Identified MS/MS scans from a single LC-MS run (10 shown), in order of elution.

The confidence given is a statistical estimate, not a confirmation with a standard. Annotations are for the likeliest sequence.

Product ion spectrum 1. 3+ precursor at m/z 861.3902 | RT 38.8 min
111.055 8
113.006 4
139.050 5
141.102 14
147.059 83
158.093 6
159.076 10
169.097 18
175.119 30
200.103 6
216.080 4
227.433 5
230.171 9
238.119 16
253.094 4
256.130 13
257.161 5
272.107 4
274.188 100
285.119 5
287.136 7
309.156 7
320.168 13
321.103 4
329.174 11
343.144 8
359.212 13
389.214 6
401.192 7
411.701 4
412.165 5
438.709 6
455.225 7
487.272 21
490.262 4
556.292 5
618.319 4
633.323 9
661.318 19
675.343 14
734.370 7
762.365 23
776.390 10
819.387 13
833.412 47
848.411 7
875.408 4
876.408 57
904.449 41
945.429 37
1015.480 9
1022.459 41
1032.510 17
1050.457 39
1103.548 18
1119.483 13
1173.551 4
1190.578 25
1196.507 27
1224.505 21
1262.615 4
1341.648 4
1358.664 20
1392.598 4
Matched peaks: int(PA-CO) 141.102, y1-NH3+ 158.093, int(TG) 159.076, int(PA) 169.097, y1+ 175.119, int(AQ) 200.103, whole tag 230.171, int(PAS-H2O) 238.119, int(PAS) 256.130, y2-NH3+ 257.161, int(C[+71.0371]P) 272.107, y2+ 274.188, int(SAQ) 287.136, int(C[+71.0371]PA) 343.144, b1+ 359.212, y3+ 389.214, int(PASAQ) 455.225, b2+ 487.272, y4+ 490.262, y5+ 618.319, a3+ 633.323, b3+ 661.318, y6+ 675.343, a4+ 734.370, b4+ 762.365, y7+ 776.390, b5+ 819.387, y8+ 833.412, a6+ 848.411, b6+ 876.408, y9+ 904.449, y10-NH3+ 1015.480, a7+ 1022.459, y10+ 1032.510, b7+ 1050.457, y11+ 1103.548, y12-NH3+ 1173.551, y12+ 1190.578, a8+ 1196.507, b8+ 1224.505, y14-NH3+ 1341.648, y14+ 1358.664, b10+ 1392.598
ID: [+229.1629]-EQC[+71.0371]TGGC[+71.0371]C[+71.0371]PASAQAGTGQTDVR (90%)
Protein's organism: Homo sapiens

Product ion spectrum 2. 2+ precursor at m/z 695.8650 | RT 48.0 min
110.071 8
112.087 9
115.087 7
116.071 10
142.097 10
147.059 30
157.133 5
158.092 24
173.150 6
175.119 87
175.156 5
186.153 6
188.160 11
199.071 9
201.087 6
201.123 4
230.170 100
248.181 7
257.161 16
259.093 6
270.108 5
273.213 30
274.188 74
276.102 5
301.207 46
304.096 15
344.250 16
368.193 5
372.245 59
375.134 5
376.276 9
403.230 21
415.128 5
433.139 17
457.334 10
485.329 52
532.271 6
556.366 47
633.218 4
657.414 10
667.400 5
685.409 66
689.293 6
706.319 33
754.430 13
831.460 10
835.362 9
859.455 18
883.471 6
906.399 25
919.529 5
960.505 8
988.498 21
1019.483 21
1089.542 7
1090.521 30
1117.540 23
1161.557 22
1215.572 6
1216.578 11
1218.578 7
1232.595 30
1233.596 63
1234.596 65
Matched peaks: imm. R-NH3 112.087, y1-NH3+ 158.092, y1+ 175.119, int(AE) 201.087, whole tag 230.170, y2-NH3+ 257.161, int(EE) 259.093, a1+ 273.213, y2+ 274.188, int(EC[+71.0371]-CO) 276.102, b1+ 301.207, int(EC[+71.0371]) 304.096, a2+ 344.250, b2+ 372.245, int(AEC[+71.0371]) 375.134, y3+ 403.230, int(EC[+71.0371]E-H2O) 415.128, int(EC[+71.0371]E) 433.139, a3+ 457.334, b3+ 485.329, y4+ 532.271, b4+ 556.366, a5+ 657.414, b5-H2O+ 667.400, b5+ 685.409, y5-NH3+ 689.293, y5+ 706.319, a6+ 831.460, y6+ 835.362, b6+ 859.455, y7+ 906.399, a7+ 960.505, b7+ 988.498, y8+ 1019.483, a8+ 1089.542, y9+ 1090.521, b8+ 1117.540
ID: [+229.1629]-AAIAEC[+71.0371]EEVR (90%)
Protein's organism: Homo sapiens

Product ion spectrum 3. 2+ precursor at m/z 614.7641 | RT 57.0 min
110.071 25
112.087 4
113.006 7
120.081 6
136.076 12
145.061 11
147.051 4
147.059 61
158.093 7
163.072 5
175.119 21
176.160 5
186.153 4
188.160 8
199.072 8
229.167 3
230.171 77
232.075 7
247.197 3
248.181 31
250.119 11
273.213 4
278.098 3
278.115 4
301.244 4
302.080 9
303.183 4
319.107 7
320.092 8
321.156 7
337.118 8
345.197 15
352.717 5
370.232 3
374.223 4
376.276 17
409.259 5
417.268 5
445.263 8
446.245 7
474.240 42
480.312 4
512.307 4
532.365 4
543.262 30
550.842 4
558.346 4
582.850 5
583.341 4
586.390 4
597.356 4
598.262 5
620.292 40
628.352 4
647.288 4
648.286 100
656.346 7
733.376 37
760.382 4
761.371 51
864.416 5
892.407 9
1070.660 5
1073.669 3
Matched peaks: y2-H2O+ 145.061, y2+ 163.072, whole tag 230.171, y3-H2O+ 319.107, y3+ 337.118, b1+ 345.197, a2+ 446.245, b2+ 474.240, a3+ 620.292, b3+ 648.286, a4+ 733.376, b4+ 761.371, a5+ 864.416, b5+ 892.407
ID: [+229.1629]-DEC[+71.0371]LMC[+71.0371]GS (90%)
Protein's organism: Homo sapiens

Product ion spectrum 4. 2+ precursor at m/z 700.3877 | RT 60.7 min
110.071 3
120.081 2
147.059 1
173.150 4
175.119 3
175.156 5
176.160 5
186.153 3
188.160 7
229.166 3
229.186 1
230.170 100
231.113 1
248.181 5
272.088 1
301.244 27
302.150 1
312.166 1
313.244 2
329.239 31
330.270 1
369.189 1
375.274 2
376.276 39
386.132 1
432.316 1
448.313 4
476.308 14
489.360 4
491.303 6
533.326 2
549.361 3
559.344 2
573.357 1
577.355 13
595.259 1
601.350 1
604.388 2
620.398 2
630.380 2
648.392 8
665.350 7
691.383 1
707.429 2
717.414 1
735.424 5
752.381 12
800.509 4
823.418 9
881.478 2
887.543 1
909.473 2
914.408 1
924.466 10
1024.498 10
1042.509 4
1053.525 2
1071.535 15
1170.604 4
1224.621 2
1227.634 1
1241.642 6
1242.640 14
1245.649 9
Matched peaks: imm. F 120.081, whole tag 230.170, a1+ 301.244, b1+ 329.239, y1+ 376.276, a2+ 448.313, b2+ 476.308, y2+ 491.303, a3+ 549.361, b3-H2O+ 559.344, b3+ 577.355, a4+ 620.398, b4-H2O+ 630.380, b4+ 648.392, y3+ 665.350, prec-H2O++ 691.383, a5+ 707.429, b5-H2O+ 717.414, b5+ 735.424, y4+ 752.381, y5+ 823.418, a6+ 881.478, b6+ 909.473, y6+ 924.466, b7+ 1024.498, y7-H2O+ 1053.525, y7+ 1071.535
ID: [+229.1629]-VFTASC[+71.0371]DK[+229.1629] (90%)
Protein's organism: Homo sapiens

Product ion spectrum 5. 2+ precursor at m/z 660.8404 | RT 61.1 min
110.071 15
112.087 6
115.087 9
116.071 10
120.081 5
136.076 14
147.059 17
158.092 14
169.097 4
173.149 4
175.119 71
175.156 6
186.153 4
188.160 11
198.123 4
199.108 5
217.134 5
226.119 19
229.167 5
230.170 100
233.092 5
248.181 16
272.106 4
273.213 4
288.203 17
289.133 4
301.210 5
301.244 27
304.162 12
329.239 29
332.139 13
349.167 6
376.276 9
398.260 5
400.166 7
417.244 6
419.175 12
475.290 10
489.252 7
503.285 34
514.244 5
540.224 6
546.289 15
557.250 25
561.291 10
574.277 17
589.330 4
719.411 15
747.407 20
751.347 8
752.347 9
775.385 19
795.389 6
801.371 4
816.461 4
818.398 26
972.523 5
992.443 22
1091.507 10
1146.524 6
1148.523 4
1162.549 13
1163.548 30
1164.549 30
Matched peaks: imm. R-NH3 112.087, imm. F 120.081, y1-NH3+ 158.092, y1+ 175.119, whole tag 230.170, a1+ 301.244, b1+ 329.239, y2-NH3+ 332.139, y2+ 349.167, int(PQC[+71.0371]) 400.166, int(C[+71.0371]PF) 419.175, a2+ 475.290, b2+ 503.285, y4-NH3+ 557.250, y4+ 574.277, a4+ 719.411, b4+ 747.407, y6-NH3+ 801.371, y6+ 818.398, b6+ 972.523, y7+ 992.443
ID: [+229.1629]-VC[+71.0371]PFPQC[+71.0371]R (90%)
Protein's organism: Homo sapiens

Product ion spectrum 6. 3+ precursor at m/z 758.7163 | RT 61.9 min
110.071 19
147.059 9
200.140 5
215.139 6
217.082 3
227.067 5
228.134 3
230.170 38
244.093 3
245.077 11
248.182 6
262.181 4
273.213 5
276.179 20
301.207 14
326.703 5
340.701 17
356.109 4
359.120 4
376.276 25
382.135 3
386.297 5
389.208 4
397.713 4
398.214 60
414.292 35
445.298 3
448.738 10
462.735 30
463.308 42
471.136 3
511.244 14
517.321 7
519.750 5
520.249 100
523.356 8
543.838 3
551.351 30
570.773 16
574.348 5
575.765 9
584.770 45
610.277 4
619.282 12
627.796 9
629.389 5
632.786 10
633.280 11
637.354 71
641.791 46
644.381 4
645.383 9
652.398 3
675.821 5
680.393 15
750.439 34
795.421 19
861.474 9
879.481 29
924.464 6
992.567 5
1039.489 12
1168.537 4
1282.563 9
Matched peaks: imm. H 110.071, int(NI-CO) 200.140, int(ED-CO) 217.082, int(ED-H2O) 227.067, int(NI) 228.134, whole tag 230.170, int(EN) 244.093, int(ED) 245.077, a1+ 273.213, b3++ 276.179, b1+ 301.207, b4++ 340.701, int(DEN) 359.120, y1+ 376.276, int(HED) 382.135, a2+ 386.297, b5-H2O++ 389.208, b5++ 398.214, b2+ 414.292, y2-H2O+ 445.298, b6++ 462.735, y2+ 463.308, b7-H2O++ 511.244, b7++ 520.249, a3+ 523.356, b3+ 551.351, b8-H2O++ 575.765, b8++ 584.770, b9-H2O++ 632.786, b9-NH3++ 633.280, y3+ 637.354, b9++ 641.791, a4+ 652.398, b4+ 680.393, y4+ 750.439, b5+ 795.421, y5-H2O+ 861.474, y5+ 879.481, b6+ 924.464, y6+ 992.567, b7+ 1039.489, b8+ 1168.537
ID: [+229.1629]-AIHEDEDENIEIC[+71.0371]SK[+229.1629] (90%)
Protein's organism: Homo sapiens

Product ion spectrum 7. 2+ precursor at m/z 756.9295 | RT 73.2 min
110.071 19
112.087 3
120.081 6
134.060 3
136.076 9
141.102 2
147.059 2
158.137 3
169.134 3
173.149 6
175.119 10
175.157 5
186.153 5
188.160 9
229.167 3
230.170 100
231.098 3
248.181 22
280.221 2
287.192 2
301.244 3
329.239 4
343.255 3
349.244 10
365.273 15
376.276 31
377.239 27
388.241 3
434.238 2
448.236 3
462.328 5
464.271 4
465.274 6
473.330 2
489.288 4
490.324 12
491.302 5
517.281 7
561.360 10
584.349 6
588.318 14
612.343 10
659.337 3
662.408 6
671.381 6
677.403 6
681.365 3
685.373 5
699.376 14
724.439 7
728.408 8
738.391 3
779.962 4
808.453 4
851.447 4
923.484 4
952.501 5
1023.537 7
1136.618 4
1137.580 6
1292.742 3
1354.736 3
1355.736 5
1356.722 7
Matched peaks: imm. F 120.081, whole tag 230.170, a1+ 349.244, y1+ 376.276, b1+ 377.239, a2+ 462.328, b2+ 490.324, y2+ 491.302, b3+ 561.360, b4+ 662.408, y4+ 677.403, y5+ 851.447, b6+ 923.484, y6+ 952.501, y7+ 1023.537, y8+ 1136.618, b8+ 1137.580
ID: [+229.1629]-FIATC[+71.0371]SVDK[+229.1629] (90%)
Protein's organism: Homo sapiens

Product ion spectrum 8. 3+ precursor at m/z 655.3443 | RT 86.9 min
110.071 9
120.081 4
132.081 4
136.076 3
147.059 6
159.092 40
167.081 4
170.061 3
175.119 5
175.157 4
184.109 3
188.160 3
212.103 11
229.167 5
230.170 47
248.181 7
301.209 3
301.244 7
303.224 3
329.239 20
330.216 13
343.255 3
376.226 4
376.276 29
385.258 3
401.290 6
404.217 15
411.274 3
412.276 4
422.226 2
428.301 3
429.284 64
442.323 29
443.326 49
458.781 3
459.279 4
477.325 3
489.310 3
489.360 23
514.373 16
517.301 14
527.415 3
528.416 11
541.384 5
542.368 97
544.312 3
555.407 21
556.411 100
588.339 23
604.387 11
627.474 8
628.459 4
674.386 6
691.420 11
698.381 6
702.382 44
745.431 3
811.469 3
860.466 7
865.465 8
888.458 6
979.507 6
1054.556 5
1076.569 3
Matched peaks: imm. W 159.092, whole tag 230.170, a1+ 376.226, y1+ 376.276, b1+ 404.217, a2+ 489.310, y2+ 489.360, b2+ 517.301, b3+ 588.339, y3+ 604.387, y4-NH3+ 674.386, y4+ 691.420, b4+ 702.382, a5+ 860.466, y5+ 865.465, b5+ 888.458, y6+ 979.507, y7+ 1076.569
ID: [+229.1629]-C[+71.0371]LANWPNC[+71.0371]SDLK[+229.1629] (90%)
Protein's organism: Homo sapiens

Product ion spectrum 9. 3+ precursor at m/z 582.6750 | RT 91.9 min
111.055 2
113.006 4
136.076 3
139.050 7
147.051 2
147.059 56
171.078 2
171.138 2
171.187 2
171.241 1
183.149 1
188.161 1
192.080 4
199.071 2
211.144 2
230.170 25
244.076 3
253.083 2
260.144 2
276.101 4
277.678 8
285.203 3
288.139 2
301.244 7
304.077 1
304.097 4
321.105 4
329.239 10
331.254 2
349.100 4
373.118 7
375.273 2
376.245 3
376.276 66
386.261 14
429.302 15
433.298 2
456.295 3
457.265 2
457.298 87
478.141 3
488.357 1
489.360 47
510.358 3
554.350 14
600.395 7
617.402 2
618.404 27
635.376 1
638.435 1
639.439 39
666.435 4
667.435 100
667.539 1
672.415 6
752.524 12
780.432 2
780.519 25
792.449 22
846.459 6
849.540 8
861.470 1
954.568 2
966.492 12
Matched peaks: int(PL-CO) 183.149, int(PL) 211.144, whole tag 230.170, int(IC[+71.0371]-CO) 260.144, int(C[+71.0371]E-CO) 276.101, int(IC[+71.0371]) 288.139, a1+ 301.244, int(C[+71.0371]E) 304.097, int(C[+71.0371]C[+71.0371]-CO) 321.105, b1+ 329.239, int(C[+71.0371]C[+71.0371]) 349.100, y1+ 376.276, b2+ 386.261, a3+ 429.302, b3+ 457.298, int(C[+71.0371]C[+71.0371]E) 478.141, y2+ 489.360, b4+ 554.350, y3-H2O+ 600.395, y3+ 618.404, a5+ 639.439, b5+ 667.435, a6+ 752.524, b6+ 780.519, y4+ 792.449, b7+ 954.568, y5+ 966.492
ID: [+229.1629]-VGAPLIC[+71.0371]C[+71.0371]EIK[+229.1629] (90%)
Protein's organism: Homo sapiens

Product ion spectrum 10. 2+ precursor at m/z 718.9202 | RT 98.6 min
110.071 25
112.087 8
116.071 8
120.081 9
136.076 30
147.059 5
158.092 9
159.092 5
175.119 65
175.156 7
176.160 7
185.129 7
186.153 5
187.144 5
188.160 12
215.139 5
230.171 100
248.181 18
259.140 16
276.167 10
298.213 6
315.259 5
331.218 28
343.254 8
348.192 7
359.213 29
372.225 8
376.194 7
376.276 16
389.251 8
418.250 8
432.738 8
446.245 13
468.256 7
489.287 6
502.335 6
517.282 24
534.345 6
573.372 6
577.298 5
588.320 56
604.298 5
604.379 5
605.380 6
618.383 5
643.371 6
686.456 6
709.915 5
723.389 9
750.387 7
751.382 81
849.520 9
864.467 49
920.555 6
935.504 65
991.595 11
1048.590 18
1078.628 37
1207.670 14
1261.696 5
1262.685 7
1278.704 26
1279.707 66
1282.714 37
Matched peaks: imm. R-NH3 112.087, imm. Y 136.076, y1-NH3+ 158.092, y1+ 175.119, int(LA) 185.129, int(LT-CO) 187.144, int(LT) 215.139, whole tag 230.171, y2-NH3+ 259.140, y2+ 276.167, int(LAL) 298.213, a1+ 331.218, int(AYL) 348.192, b1+ 359.213, y3-NH3+ 372.225, y3+ 389.251, a2+ 418.250, b2+ 446.245, a3+ 489.287, y4+ 502.335, b3+ 517.282, y5+ 573.372, b4+ 588.320, y6+ 686.456, prec-H2O++ 709.915, a5+ 723.389, b5+ 751.382, y7+ 849.520, b6+ 864.467, y8+ 920.555, b7+ 935.504, y9+ 991.595, b8+ 1048.590, y10+ 1078.628
ID: (tmt)-ESAAYLALLTR (99%)
Protein's organism: Homo sapiens

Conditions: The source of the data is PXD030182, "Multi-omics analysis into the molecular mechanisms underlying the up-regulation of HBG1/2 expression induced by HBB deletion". Source organism: Homo sapiens. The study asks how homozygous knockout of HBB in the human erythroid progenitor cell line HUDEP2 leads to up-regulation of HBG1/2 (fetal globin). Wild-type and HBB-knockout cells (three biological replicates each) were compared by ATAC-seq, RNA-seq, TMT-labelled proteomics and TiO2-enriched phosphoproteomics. The sample was digested using trypsin. MS2 spectra: HCD, acquired on LTQ Orbitrap.